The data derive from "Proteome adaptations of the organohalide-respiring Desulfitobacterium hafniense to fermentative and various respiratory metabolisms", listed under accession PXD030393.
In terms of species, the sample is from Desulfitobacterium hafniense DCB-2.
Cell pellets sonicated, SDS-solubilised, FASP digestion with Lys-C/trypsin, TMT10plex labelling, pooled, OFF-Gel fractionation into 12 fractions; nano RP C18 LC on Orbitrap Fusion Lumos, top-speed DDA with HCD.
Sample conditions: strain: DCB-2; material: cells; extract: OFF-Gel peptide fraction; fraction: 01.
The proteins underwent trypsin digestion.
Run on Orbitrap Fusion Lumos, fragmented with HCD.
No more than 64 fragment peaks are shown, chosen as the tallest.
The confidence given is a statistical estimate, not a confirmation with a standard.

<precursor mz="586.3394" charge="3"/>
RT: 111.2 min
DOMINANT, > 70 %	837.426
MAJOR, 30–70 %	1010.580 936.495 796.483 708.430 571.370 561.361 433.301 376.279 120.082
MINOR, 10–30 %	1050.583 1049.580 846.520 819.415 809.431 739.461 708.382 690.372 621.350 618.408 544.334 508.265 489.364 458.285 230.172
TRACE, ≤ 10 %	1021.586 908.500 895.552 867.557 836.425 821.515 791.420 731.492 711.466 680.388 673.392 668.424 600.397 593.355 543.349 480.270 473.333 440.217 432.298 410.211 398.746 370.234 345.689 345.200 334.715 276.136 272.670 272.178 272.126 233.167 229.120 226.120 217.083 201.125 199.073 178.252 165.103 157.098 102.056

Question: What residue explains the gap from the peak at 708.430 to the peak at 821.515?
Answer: It works out to 113.085, which fits leucine or isoleucine (L/I) (residue mass 113.084).

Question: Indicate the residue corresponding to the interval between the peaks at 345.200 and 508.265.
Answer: They sit 163.065 apart, and that matches tyrosine (Y) (residue mass 163.063).

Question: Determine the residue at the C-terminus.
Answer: Lysine (K)

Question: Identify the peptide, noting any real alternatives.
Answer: (+229.16)-DYLSEVLFQGK(+229.16) (99%)

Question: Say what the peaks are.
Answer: E immonium 102.06, F immonium 120.08, internal SE-H2O 199.07, internal LS 201.13, internal SE 217.08, internal EV 229.12, tag ion 230.17, y3-NH3²⁺ 272.67, internal FQ 276.14, b1 345.20, y1 376.28, y2 433.30, a2 480.27, b2 508.27, y3-H2O 543.35, y3-NH3 544.33, y3 561.36, a3 593.36, b3 621.35, a4 680.39, b4-H2O 690.37, b4 708.38, y4 708.43, a5 809.43, b5-H2O 819.42, y5 821.52, b5 837.43, a6 908.50, b6 936.50, a7 1021.59, b7 1049.58, b7 isotope 1050.58

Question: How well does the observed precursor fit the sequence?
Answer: With a calculated m/z of 586.3344, the error comes to +8.6 ppm.

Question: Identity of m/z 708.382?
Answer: m/z 708.382 is assigned as b4, that is, the first 4 residues (DYLS), charge 1+.

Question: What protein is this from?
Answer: Uncharacterized protein (Dhaf_0629, B8FV49), residues 301 to 311.

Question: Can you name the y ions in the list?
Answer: y1, y2, y3, y4 and y5.